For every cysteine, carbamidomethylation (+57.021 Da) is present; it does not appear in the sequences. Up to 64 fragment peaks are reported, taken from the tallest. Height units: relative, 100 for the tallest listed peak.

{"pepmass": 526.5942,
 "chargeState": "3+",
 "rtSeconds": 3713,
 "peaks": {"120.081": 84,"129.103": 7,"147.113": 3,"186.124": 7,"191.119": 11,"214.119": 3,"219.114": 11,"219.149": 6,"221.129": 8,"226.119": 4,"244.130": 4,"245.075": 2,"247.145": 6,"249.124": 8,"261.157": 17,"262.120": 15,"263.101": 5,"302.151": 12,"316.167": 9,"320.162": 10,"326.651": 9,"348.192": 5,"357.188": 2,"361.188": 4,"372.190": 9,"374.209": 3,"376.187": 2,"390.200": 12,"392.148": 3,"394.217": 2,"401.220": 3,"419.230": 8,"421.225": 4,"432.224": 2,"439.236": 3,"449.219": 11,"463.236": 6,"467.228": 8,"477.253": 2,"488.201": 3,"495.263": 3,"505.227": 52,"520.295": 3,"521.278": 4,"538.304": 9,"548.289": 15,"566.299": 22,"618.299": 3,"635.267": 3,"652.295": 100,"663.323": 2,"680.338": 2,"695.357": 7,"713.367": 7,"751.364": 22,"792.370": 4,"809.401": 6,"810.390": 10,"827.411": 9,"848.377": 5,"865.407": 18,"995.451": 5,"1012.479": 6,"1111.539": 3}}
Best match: FATFVFNVFDENK (prob. 99%)
Modified residues: none
Monoisotopic mass: 1576.7562 Da
Bonds covered: 11 of 12
From protein: Neuronal calcium sensor 1 (NCS1, P62166)
Order not shown by the fragments: F1-A2
Identified fragments: {"147.113": "y1", "261.157": "y2", "390.200": "y3", "505.227": "y4", "652.295": "y5", "326.651": "y5++", "751.364": "y6", "376.187": "y6++", "865.407": "y7", "1012.479": "y8", "1111.539": "y9", "680.338": "y11++", "219.114": "b2", "320.162": "b3", "467.228": "b4", "566.299": "b5", "713.367": "b6", "827.411": "b7", "129.103": "y1-H2O", "244.130": "y2-NH3", "372.190": "y3-H2O", "488.201": "y4-NH3", "635.267": "y5-NH3", "848.377": "y7-NH3", "995.451": "y8-NH3", "302.151": "b3-H2O", "449.219": "b4-H2O", "548.289": "b5-H2O", "695.357": "b6-H2O", "809.401": "b7-H2O", "810.390": "b7-NH3", "191.119": "a2", "439.236": "a4", "538.304": "a5", "186.124": "int(NV-CO)", "214.119": "int(NV)", "219.149": "int(FV-CO)", "221.129": "int(TF-CO)", "247.145": "int(FV)", "249.124": "int(TF)", "262.120": "int(FN)", "348.192": "int(TFV)", "361.188": "int(VFN)", "392.148": "int(FDE)", "394.217": "int(FVF)", "419.230": "int(ATFV)", "495.263": "int(TFVF)", "120.081": "imm(F)"}

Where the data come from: The specimen is from Homo sapiens. Digested with trypsin. Precursors were fragmented using HCD.